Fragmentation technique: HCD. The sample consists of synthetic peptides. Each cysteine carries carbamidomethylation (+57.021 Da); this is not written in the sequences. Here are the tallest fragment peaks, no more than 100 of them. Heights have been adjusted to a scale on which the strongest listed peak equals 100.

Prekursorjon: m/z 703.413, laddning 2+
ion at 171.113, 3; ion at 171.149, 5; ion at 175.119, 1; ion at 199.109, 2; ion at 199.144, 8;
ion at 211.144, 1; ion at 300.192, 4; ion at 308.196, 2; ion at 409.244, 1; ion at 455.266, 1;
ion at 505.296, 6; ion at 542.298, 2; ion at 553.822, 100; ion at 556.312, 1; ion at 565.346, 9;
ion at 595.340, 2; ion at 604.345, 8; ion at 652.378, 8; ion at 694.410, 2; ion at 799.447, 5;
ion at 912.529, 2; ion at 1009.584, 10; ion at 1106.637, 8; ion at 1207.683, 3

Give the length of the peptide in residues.
A total of 13 residues.

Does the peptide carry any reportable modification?
No modifications to list.

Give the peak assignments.
175.119 [y1 +R], 565.346 [y5], 652.378 [y6 +S], 799.447 [y7 +F], 912.529 [y8 +L], 1009.584 [y9 +P], 505.296 [y9(2+)], 1106.637 [y10 +P], 553.822 [y10(2+)], 1207.683 [y11 +T], 604.345 [y11(2+)], 199.144 [b2 +VV], 300.192 [b3 +T], 595.340 [y11-H2O(2+)], 171.149 [a2], 694.410 [prec-H2O(2+)], 171.113 [TP-CO internal], 199.109 [TP internal], 211.144 [PL internal], 308.196 [PPL internal], 409.244 [TPPL internal], 455.266 [PPLF internal], 542.298 [PPLFS internal]

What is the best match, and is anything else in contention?
VVTPPLFSPPPVR
Estimated confidence: 0.99